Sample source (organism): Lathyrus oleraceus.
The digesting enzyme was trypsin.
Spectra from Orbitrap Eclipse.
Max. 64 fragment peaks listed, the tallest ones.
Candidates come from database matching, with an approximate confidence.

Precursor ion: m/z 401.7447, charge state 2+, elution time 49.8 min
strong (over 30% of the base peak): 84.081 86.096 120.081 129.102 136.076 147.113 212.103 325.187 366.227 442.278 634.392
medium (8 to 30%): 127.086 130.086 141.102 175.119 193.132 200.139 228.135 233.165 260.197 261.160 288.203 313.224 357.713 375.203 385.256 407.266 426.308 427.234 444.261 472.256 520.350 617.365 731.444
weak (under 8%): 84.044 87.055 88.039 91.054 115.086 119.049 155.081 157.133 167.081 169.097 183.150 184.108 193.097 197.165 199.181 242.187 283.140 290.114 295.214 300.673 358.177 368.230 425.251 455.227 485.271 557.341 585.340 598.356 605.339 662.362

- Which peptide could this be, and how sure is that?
  APNLFLK
P(correct): 99%

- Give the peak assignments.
  - y1, 147.11
- y2, 260.20
- y3, 407.27
- y4, 520.35
- y5, 634.39
- y6, 731.44
- y6²⁺, 366.23
- b2, 169.10
- b3, 283.14
- y1-H2O, 129.10
- y1-NH3, 130.09
- y2-H2O, 242.19
- y5-NH3, 617.37
- y6-NH3²⁺, 357.71
- a2, 141.10
- int PNL, 325.19
- int NLF, 375.20
- int PNLF, 472.26
- int PNLFL, 585.34
- Imm-K-NH3, 84.08
- Imm-L/I, 86.10
- Imm-N, 87.06
- Imm-F, 120.08